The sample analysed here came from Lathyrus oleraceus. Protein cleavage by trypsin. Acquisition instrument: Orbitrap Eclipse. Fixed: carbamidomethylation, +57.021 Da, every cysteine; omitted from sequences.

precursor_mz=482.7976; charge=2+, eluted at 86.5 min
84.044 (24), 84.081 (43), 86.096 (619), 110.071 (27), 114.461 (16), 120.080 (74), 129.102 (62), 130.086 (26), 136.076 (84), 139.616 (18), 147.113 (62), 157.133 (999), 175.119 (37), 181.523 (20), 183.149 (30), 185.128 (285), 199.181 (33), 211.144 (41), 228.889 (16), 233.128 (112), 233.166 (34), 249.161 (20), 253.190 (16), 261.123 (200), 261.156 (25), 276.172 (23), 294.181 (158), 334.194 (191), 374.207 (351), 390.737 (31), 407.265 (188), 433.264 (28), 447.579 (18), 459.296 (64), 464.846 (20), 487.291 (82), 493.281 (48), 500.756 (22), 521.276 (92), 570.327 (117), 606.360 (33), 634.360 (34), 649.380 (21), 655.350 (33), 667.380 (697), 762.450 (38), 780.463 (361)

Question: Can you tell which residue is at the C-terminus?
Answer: That is lysine (K).

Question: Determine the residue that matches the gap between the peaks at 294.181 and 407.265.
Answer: Difference 113.084, in line with leucine or isoleucine (L/I) (residue mass 113.084).

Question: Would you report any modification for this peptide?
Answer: No modifications to list.

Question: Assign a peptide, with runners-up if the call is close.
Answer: AILPYLFK
Match probability: 99%
Close rivals: -

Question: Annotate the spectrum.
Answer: immonium K-NH3 84.081 | immonium L/I 86.096 | immonium F 120.080 | y(1)-H2O 129.102 | y(1)-NH3 130.086 | immonium Y 136.076 | y(1) 147.113 | a(2) 157.133 | int(LP-CO) 183.149 | b(2) 185.128 | int(LP) 211.144 | int(PY-CO) 233.128 | int(PY) 261.123 | y(2)-H2O 276.172 | y(2) 294.181 | y(5)(2+) 334.194 | int(LPY) 374.207 | y(6)(2+) 390.737 | y(3) 407.265 | int(ILPY) 487.291 | int(PYLF) 521.276 | y(4) 570.327 | y(5) 667.380 | y(6) 780.463

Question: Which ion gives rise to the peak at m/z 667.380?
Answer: Identity of m/z 667.380: y(5) - the last 5 residues (PYLFK), charge 1+.